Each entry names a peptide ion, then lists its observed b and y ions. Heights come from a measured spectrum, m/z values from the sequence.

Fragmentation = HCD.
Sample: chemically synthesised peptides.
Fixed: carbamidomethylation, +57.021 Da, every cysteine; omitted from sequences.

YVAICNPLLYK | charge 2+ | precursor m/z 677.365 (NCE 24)
{147.113, 40} y1
{263.139, 500} b2
{310.176, 100} y2
{334.176, 350} b3
{423.260, 40} y3
{447.260, 70} b4
{454.239, 60} y7++
{510.781, 50} y8++
{546.299, 150} y9++
{595.834, 50} y10++
{607.291, 10} b5
{633.397, 80} y5
{747.440, 130} y6
{907.471, 579} y7
{931.471, 20} b8
{1020.555, 300} y8
{1044.555, 20} b9
{1091.592, 999} y9
{1190.660, 30} y10

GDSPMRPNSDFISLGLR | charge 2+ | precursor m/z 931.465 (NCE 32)
{175.119, 110} y1
{345.224, 20} y3
{545.341, 20} y5
{644.282, 30} b6
{687.878, 10} y12++
{801.925, 30} y14++
{805.493, 110} y7
{845.441, 999} y15++
{1057.437, 80} b10
{1204.505, 10} b11
{1218.648, 120} y11
{1317.589, 20} b12
{1687.811, 10} b16

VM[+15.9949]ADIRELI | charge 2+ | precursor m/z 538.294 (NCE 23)
{132.102, 70} y1
{245.186, 30} y2
{247.111, 450} b2
{318.148, 100} b3
{416.205, 120} b7++
{433.175, 80} b4
{472.747, 500} b8++
{488.760, 290} y8++
{530.330, 100} y4
{546.259, 30} b5
{643.414, 190} y5
{702.360, 20} b6
{758.441, 190} y6
{829.478, 999} y7
{831.403, 70} b7
{944.487, 100} b8
{976.513, 120} y8

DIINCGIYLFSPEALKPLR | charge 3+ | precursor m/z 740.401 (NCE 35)
{175.119, 106} y1
{229.118, 999} b2
{342.202, 213} b3
{349.240, 42} y6++
{385.256, 531} y3
{413.761, 21} y7++
{456.245, 106} b4
{462.287, 553} y8++
{505.803, 383} y9++
{513.351, 191} y4
{579.338, 298} y10++
{616.276, 64} b5
{626.435, 106} y5
{635.880, 213} y11++
{673.297, 21} b6
{697.472, 149} y6
{717.411, 446} y12++
{773.953, 42} y13++
{802.464, 170} y14++
{826.515, 64} y7
{882.479, 106} y15++
{923.567, 574} y8
{939.501, 128} y16++
{996.043, 64} y17++
{1010.599, 489} y9
{1157.668, 361} y10
{1270.752, 128} y11
{1433.815, 64} y12

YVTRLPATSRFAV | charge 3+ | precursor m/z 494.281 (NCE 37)
{118.086, 30} y1
{189.123, 20} y2
{260.648, 40} b4++
{263.139, 40} b2
{424.735, 40} y8++
{492.293, 30} y4
{520.288, 100} b4
{559.327, 40} y10++
{573.325, 30} b10++
{579.325, 100} y5
{609.851, 999} y11++
{633.372, 70} b5
{659.385, 440} y12++
{680.373, 160} y6
{751.410, 90} y7
{801.462, 20} b7
{848.462, 180} y8
{961.547, 60} y9

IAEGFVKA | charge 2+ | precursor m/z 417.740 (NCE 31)
{185.128, 619} b2
{218.150, 999} y2
{314.171, 20} b3
{317.218, 340} y3
{464.287, 60} y4
{521.308, 350} y5
{650.351, 549} y6
{721.388, 999} y7

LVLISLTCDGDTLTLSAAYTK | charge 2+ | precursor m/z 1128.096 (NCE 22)
{147.113, 59} y1
{213.160, 118} b2
{248.160, 294} y2
{326.244, 705} b3
{411.224, 411} y3
{439.328, 411} b4
{482.261, 294} y4
{526.360, 294} b5
{553.298, 235} y5
{639.444, 235} b6
{640.330, 764} y6
{740.492, 235} b7
{753.414, 235} y7
{854.462, 470} y8
{908.935, 118} y17++
{965.477, 353} y18++
{967.546, 235} y9
{1015.549, 235} b9
{1022.019, 470} y19++
{1068.594, 235} y10
{1187.598, 59} b11
{1240.642, 353} y12
{1288.645, 118} b12
{1355.669, 470} y13
{1401.729, 118} b13
{1502.777, 59} b14
{1515.700, 823} y14
{1615.861, 118} b15
{1616.747, 999} y15
{1729.831, 353} y16
{1816.863, 823} y17

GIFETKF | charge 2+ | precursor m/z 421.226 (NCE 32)
{166.086, 360} y1
{171.113, 420} b2
{294.181, 899} y2
{318.181, 40} b3
{336.174, 120} y5++
{395.229, 999} y3
{524.271, 549} y4
{671.340, 839} y5

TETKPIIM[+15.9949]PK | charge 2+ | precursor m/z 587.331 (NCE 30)
{147.113, 50} y1
{231.098, 300} b2
{244.166, 250} y2
{332.145, 120} b3
{357.715, 60} y6++
{391.201, 80} y3
{421.762, 50} y7++
{460.240, 30} b4
{472.286, 140} y8++
{504.285, 60} y4
{536.807, 30} y9++
{617.369, 40} y5
{670.377, 20} b6
{714.422, 999} y6
{783.461, 30} b7
{842.517, 70} y7
{930.496, 80} b8
{943.565, 140} y8